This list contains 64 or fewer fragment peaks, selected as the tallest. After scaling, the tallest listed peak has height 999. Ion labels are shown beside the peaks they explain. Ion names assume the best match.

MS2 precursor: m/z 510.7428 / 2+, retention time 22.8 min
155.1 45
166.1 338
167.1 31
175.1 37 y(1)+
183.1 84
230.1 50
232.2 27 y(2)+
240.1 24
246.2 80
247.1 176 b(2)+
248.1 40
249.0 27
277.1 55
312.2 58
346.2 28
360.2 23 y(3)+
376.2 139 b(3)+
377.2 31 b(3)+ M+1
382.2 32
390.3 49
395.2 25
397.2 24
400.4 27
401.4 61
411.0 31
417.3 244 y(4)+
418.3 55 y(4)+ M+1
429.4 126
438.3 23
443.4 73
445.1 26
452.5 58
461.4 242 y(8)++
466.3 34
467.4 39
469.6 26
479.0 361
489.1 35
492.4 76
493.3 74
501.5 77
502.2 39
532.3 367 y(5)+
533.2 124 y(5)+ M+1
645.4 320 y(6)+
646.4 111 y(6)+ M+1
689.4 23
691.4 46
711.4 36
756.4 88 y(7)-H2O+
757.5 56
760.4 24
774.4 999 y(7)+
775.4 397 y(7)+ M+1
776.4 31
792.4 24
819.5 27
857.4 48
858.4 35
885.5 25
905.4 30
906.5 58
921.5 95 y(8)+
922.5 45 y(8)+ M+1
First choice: VM(+15.99)EIDGQGR
Match probability: 99%
Modified residues: oxidation on M2
Molecular formula: C40H69N13O16S
Mass error: +0.4 ppm
Bond coverage: 8 of 8
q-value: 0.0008
Measured neutral mass: 1019.471 Da

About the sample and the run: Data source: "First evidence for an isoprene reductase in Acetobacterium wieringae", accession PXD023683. Experimental condition: organism: enrichment culture (Acetobacterium wieringae and Comamonas sp.); material: cells; medium: H2/bicarbonate minimal medium; treatment: isoprene; time: 10 days. Digestion enzyme: trypsin. The fragmentation method was HCD, and the measurements were made on Orbitrap Fusion Lumos. The fragment scans are low resolution (about ±0.5 m/z).